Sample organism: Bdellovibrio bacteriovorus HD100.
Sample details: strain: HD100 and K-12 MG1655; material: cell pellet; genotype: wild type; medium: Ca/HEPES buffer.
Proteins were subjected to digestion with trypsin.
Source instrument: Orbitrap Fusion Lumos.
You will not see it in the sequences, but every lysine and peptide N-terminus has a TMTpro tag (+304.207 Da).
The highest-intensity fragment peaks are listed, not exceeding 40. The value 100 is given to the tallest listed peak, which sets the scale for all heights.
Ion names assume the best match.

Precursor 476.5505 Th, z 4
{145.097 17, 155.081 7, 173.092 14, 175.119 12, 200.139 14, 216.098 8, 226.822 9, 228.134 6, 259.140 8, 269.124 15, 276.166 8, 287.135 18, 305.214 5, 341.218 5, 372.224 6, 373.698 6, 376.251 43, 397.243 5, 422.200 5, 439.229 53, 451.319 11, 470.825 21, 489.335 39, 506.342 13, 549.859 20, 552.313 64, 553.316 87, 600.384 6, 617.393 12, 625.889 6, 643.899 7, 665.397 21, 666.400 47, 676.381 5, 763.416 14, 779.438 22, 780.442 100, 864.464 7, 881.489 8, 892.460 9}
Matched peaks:
376.251 → b1
489.335 → b2
470.825 → y3(2+)
549.859 → y5(2+)
506.342 → y4(2+)
617.393 → b3
451.319 → y1
216.098 → int. SAG
643.899 → y7(2+)
600.384 → y6(2+)
305.214 → cleaved tag
Ranked matches: {"AIQSTSAGKK": "firm, 99%"}
Elemental formula: C65[13C]21H150N16[15N]6O24
Theoretical neutral mass: 1902.1720 Da
Share of listed intensity explained: 24%
Bonds covered: 8 of 9
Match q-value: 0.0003
Source protein: OmpH protein (ompH, Q6MMX8)
Protein positions: 31-40
Protein's organism: Bdellovibrio bacteriovorus
Neutral mass: 1902.173 Da